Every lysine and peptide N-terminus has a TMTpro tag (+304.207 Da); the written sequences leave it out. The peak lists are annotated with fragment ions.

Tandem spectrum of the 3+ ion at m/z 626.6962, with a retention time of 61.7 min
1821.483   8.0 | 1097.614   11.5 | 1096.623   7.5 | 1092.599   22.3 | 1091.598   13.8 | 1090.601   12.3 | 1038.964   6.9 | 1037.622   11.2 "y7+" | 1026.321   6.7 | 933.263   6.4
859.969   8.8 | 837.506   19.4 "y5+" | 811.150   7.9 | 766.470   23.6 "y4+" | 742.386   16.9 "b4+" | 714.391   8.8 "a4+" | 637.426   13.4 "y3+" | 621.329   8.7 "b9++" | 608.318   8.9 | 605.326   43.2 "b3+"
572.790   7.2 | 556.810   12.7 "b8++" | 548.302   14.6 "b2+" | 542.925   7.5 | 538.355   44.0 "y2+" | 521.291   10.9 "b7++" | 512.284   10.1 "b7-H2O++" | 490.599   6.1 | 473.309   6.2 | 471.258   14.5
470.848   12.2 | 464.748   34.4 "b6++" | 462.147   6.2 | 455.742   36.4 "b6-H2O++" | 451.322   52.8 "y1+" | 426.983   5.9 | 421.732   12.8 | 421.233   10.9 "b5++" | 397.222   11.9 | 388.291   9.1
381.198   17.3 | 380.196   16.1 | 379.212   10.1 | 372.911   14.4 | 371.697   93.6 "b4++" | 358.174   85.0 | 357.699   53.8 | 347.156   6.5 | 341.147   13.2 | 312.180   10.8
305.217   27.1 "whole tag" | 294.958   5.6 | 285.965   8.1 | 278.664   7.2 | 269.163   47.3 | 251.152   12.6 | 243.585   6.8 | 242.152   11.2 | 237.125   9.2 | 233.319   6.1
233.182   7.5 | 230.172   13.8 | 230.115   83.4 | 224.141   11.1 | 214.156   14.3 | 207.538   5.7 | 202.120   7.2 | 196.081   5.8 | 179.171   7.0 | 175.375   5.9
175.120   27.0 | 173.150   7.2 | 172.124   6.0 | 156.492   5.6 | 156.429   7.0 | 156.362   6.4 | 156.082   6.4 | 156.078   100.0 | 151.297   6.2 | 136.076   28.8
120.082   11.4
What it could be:
1. QDGHVSLAEVSK	99%
Molecular formula: C69[13C]14H138N18[15N]4O26; Calculated monoisotopic mass: 1877.0504 Da; Mass error: +8.7 ppm; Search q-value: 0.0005

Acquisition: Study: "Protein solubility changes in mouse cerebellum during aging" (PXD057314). The sample was obtained from Mus musculus. Recorded for this sample: run type: fraction series; material: cerebellum; fraction: 64. The digest was prepared with trypsin. These are HCD spectra acquired on Orbitrap Exploris 480.